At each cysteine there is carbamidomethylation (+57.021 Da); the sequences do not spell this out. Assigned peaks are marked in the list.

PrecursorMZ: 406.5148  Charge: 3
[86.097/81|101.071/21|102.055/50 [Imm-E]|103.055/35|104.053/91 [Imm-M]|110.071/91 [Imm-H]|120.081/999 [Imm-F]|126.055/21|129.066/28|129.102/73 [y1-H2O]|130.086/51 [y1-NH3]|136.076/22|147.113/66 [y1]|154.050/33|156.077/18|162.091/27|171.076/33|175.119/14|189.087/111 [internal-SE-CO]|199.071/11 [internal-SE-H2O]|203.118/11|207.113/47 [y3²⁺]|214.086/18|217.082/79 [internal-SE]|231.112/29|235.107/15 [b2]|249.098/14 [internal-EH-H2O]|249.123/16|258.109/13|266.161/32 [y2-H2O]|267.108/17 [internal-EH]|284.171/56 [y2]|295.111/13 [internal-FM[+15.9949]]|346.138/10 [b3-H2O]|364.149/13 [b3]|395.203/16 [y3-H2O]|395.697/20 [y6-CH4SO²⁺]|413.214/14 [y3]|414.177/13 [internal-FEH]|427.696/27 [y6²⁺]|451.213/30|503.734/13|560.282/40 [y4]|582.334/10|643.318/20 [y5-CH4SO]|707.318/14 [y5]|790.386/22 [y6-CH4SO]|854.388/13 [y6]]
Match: FSEFM[+15.9949]FEHK, probability 0.99
Chemical formula: C57H76N12O16S
Calculated mass: 1216.5223 Da
Share of listed intensity explained: 81%
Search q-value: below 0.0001
Order not shown by the fragments: F1-S2

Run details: Organism: Aliivibrio salmonicida LFI1238. Conditions of this sample: strain: LFI1238; medium: minimal medium with 1% beta-chitin as sole carbon source; time: mid-exponential phase. enzyme=trypsin. Run on Q Exactive, fragmented with HCD.